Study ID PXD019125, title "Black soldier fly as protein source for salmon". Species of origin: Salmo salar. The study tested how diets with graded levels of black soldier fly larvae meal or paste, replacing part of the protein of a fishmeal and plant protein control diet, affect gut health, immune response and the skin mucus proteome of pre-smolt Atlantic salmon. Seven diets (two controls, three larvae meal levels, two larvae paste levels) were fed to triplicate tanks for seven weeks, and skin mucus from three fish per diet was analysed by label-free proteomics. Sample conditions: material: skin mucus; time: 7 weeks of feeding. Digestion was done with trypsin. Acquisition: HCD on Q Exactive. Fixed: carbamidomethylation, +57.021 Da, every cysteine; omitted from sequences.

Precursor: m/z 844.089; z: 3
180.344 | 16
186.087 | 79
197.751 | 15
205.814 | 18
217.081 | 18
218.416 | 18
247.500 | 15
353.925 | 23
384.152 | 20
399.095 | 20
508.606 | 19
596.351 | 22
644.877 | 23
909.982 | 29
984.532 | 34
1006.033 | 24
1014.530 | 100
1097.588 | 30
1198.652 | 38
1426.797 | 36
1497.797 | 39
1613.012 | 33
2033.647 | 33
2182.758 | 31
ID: NADTTPFGTQAEVTLKTNFFATR
Posterior probability: 0.90
Lower-ranked matches: n/a
Modified residues: none
Formula: C112H172N30O37
Monoisotopic mass: 2529.2500 Da
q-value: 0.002
Measured neutral mass: 2529.245 Da
Peak labels: {"b2": 186.087, "DT internal": 217.081, "b4-H2O": 384.152, "y8": 984.532, "y18-NH3^2": 1006.033, "y18^2": 1014.530, "y10": 1198.652, "y12": 1426.797, "y13": 1497.797}